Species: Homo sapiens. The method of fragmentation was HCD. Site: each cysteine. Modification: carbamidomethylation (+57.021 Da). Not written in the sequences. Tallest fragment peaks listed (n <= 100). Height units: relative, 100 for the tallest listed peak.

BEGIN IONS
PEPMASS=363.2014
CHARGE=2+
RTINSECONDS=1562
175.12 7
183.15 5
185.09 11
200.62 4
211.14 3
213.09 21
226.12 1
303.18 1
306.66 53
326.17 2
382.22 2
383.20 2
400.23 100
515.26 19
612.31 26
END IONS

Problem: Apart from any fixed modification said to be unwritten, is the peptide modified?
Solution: Negative.

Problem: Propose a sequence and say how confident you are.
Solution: LPDPQR [99%]

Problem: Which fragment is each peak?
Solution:
175.12	y(1)
303.18	y(2)
400.23	y(3)
515.26	y(4)
612.31	y(5)
306.66	y(5)++
211.14	b(2)
326.17	b(3)
382.22	y(3)-H2O
383.20	y(3)-NH3
183.15	a(2)
185.09	int. PD-CO
213.09	int. PD
226.12	int. PQ